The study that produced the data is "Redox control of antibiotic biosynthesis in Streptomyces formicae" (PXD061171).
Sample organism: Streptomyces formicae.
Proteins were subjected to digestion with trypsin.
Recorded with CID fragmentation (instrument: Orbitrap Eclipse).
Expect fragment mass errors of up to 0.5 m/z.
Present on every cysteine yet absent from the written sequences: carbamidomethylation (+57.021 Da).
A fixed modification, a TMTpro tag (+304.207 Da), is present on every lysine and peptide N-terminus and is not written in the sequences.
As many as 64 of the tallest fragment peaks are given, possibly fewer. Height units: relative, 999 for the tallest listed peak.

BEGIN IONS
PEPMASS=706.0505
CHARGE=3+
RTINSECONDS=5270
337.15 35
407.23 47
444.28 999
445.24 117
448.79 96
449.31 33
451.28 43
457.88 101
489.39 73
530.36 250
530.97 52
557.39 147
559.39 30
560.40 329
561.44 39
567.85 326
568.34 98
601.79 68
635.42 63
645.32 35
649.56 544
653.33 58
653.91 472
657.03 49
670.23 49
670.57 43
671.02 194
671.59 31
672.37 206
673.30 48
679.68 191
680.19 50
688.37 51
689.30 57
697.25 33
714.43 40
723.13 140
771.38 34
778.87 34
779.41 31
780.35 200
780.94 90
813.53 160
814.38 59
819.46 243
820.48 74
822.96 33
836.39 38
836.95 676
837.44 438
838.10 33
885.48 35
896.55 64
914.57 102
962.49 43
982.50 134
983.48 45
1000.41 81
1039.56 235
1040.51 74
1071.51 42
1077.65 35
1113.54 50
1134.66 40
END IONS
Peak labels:
* 444.28 = y4
* 557.39 = y5 +I
* 672.37 = y6 +D
* 819.46 = y7 +F
* 982.50 = y8 +Y
* 1039.56 = y9 +G
* 601.79 = y10^2 +Y
* 778.87 = y14^2
* 489.39 = b2 +AI
* 560.40 = b3 +A
* 714.43 = b5 +PG
* 813.53 = b6 +V
* 914.57 = b7 +T
* 457.88 = b7^2
* 1077.65 = b8 +Y
* 1134.66 = b9 +G
* 567.85 = b9^2
* 649.56 = b10^2 +Y
* 723.13 = b11^2 +F
* 780.35 = b12^2 +D
* 836.95 = b13^2 +I
* 885.48 = b14^2 +P
* 896.55 = b7-H2O
* 530.36 = b8-H2O^2
* 445.24 = y4 isotope
* 561.44 = b3 isotope
* 673.30 = y6 isotope
* 820.48 = y7 isotope
* 983.48 = y8 isotope
* 1040.51 = y9 isotope
What it could be:
#1 AIAPGVTYGYFDIPTAR (99%)
Modified residues: only the fixed ones | Chemical formula: C93[13C]7H151N21[15N]2O27 | Precursor mass error: -1.4 ppm | Cleavages seen: 12 of 16 | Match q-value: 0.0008 | Source protein: Phosphodiester glycosidase domain-containing protein (KY5_0768, A0A291Q2S0) | Precursor neutral mass: 2115.130 Da | Stretches of unproven order: A1-I2, P4-G5, T15-R17